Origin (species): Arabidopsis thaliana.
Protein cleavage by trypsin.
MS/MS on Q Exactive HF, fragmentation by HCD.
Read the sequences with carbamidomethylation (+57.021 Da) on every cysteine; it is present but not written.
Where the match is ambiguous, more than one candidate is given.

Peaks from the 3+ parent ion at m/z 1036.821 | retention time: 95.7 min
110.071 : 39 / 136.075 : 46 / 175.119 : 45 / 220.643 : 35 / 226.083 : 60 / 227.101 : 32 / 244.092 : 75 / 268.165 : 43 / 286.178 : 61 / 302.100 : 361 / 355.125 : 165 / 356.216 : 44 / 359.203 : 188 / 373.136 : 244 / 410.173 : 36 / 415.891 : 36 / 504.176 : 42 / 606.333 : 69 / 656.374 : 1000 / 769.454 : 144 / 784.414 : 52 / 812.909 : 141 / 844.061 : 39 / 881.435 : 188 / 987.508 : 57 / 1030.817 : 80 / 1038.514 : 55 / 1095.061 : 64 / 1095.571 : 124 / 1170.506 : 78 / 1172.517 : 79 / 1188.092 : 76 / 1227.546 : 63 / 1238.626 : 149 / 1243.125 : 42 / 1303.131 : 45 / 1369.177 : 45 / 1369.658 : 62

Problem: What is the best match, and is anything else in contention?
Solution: ENEMETWNTLVHGPGSDSFAHIPSIPSR - 0.99

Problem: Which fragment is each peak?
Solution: y6 at 656.374, b3 at 373.136, y17²⁺ at 881.435, y3 at 359.203, b3-H2O at 355.125, y23²⁺ at 1238.626, y7 at 769.454, y16²⁺ at 812.909, y21²⁺ M+1 at 1095.571, prec-H2O³⁺ at 1030.817, b21²⁺ at 1170.506, y22²⁺ at 1188.092, b2 at 244.092, y11²⁺ at 606.333, y21²⁺ at 1095.061, b2-H2O at 226.083, y19²⁺ at 987.508, y24²⁺ at 1303.131, y1 at 175.119, b4 at 504.176, immonium H at 110.071

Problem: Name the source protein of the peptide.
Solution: Chromatin structure-remodeling complex protein SYD (SYD, F4IHS2), residues 1284 to 1311 (other genes whose proteins hold it: 3).

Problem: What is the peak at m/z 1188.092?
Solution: m/z 1188.092 represents y22²⁺, namely the last 22 residues (WNTLVHGPGSDSFAHIPSIPSR), charge 2+.

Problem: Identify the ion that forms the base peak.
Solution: The identity of the m/z 656.374 peak is y6: the last 6 residues (PSIPSR), charge 1+.

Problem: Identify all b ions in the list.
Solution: b2, b3, b4 and b21.